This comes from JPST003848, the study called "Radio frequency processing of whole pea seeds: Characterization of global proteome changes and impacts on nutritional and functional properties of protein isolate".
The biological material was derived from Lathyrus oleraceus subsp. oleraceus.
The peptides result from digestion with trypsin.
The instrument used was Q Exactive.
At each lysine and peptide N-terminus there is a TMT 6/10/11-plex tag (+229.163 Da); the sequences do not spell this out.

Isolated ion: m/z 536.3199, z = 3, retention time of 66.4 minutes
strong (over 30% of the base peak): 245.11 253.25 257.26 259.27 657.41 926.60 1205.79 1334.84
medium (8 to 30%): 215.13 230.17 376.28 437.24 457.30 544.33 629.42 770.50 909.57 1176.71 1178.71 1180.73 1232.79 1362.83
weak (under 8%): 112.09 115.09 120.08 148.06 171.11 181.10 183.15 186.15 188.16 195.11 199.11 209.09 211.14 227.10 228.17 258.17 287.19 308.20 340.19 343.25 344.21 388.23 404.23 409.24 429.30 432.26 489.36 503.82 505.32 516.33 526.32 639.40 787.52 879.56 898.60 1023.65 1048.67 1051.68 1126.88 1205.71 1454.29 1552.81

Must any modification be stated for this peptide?
The answer is no.

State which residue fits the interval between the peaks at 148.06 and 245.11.
gap=97.05; residue=proline (P); residue mass=97.05

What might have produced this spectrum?
GGLSLIRPPLEPE
Confidence: confident, 99%
Alternatives: none in contention

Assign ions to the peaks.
{"112.09": "Imm-R-NH3", "148.06": "y1+", "227.10": "y2-H2O+", "230.17": "tag ion", "245.11": "y2+", "287.19": "b1+", "308.20": "int. PPL", "340.19": "int. PLE", "344.21": "b2+", "429.30": "a3+", "437.24": "int. PPLE", "457.30": "b3+", "503.82": "b8-NH3++", "516.33": "a4+", "526.32": "b4-H2O+", "544.33": "b4+", "629.42": "a5+", "639.40": "b5-H2O+", "657.41": "b5+", "770.50": "b6+", "898.60": "a7+", "909.57": "b7-NH3+", "926.60": "b7+", "1023.65": "b8+", "1334.84": "a11+", "1362.83": "b11+"}

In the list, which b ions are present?
b1, b2, b3, b4, b5, b6, b7, b8 and b11.

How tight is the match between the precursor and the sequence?
The calculated m/z is 536.3170, so the error is +5.3 ppm.